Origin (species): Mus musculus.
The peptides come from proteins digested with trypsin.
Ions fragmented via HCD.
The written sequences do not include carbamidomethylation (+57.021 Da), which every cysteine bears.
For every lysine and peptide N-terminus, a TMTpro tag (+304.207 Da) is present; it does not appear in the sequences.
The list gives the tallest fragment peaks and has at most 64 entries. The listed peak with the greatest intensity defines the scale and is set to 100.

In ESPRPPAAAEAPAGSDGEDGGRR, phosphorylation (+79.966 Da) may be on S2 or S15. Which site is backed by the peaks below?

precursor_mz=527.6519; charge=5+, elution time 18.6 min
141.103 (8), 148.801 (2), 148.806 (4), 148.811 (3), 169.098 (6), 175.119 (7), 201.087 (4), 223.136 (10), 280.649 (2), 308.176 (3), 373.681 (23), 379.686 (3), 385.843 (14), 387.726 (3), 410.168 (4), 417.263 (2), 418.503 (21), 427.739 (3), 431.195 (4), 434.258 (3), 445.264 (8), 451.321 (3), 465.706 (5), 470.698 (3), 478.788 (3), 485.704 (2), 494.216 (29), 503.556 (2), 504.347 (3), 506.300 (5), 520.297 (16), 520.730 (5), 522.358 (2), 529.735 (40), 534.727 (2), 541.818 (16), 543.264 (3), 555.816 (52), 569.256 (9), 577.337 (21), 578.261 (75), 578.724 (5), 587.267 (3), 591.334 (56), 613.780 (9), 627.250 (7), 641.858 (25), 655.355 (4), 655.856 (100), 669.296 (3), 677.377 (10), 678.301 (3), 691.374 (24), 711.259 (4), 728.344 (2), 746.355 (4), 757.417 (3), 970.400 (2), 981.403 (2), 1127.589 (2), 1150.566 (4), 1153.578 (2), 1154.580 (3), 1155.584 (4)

Localized to S15: ESPRPPAAAEAPAGS[Phospho]DGEDGGRR. Placement on S15 fits b8++ at 555.816, b9++ at 591.334 and b10++ at 655.856; placement on S2 does not.

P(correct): 0.99
Annotated peaks:
y1: 175.119
y4: 445.264
y4++: 223.136
y5++: 280.649
y7: 746.355
y7++: 373.681
y8++: 431.195
y11++: 578.724
y12++: 627.250
y12+++: 418.503
b1: 434.258
b4++: 387.726
b7++: 520.297
b8++: 555.816
b9++: 591.334
b10++: 655.856
b11++: 691.374
y5-NH3: 543.264
y7-H2O: 728.344
y9-H3PO4++: 465.706
y10-H3PO4++: 494.216
y11-H3PO4++: 529.735
y12-H3PO4++: 578.261
y13-H3PO4++: 613.780
y14-H3PO4++: 678.301
b4-NH3: 757.417
b5-NH3++: 427.739
internal-PA-CO: 141.103
internal-PA: 169.098
internal-AE: 201.087